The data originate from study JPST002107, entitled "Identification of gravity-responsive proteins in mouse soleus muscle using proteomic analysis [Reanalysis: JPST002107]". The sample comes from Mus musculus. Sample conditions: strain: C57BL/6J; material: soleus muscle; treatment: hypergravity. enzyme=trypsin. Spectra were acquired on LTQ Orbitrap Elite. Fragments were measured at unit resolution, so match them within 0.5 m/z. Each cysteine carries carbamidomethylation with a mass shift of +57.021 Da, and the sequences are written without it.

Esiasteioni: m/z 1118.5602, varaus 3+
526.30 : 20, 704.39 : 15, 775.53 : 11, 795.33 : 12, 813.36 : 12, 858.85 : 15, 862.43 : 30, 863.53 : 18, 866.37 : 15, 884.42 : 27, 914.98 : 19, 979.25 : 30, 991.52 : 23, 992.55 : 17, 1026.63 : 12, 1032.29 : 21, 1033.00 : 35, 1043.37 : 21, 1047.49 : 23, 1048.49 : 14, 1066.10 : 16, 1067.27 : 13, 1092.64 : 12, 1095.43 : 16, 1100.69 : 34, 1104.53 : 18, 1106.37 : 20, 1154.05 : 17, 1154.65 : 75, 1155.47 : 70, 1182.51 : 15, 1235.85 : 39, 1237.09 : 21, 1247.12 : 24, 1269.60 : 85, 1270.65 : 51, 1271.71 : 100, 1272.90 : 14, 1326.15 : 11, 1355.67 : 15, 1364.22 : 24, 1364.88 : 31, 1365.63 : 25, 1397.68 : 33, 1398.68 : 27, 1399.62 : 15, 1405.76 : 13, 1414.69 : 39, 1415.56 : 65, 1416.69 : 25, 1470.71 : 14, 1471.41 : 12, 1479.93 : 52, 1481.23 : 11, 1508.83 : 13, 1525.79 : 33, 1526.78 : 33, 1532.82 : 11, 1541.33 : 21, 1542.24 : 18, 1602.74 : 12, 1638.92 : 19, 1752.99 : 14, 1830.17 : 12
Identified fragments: 526.30 = b5; 704.39 = y6; 775.53 = y7; 795.33 = b7-H2O; 813.36 = b7; 858.85 = b15²⁺; 862.43 = y8; 863.53 = y8 M+1; 866.37 = b8-H2O; 884.42 = b8; 914.98 = b16²⁺; 979.25 = b17²⁺; 991.52 = y9; 992.55 = y9 M+1; 1032.29 = y26³⁺; 1043.37 = b18²⁺; 1047.49 = b9; 1048.49 = b9 M+1; 1066.10 = y27³⁺; 1100.69 = b19²⁺; 1104.53 = b10; 1154.05 = y20²⁺; 1154.65 = y10; 1182.51 = b20²⁺; 1235.85 = y21²⁺; 1269.60 = y11; 1270.65 = y11 M+1; 1364.22 = y23²⁺; 1397.68 = y12; 1398.68 = y12 M+1; 1405.76 = y24-H2O²⁺; 1414.69 = y24²⁺; 1508.83 = y13-NH3; 1525.79 = y13; 1526.78 = y13 M+1; 1602.74 = b14; 1638.92 = y14
Leading candidate: ASTHETWAYGKEQILLQKDYESASLTEVR
P(correct): 0.99
Protein: Alpha-actinin-2 (Actn2, Q9JI91)
Location: 410-438
Species: Mus musculus
Order not shown by the fragments: A1-S2, H4-E5, K11-I14, S24-R29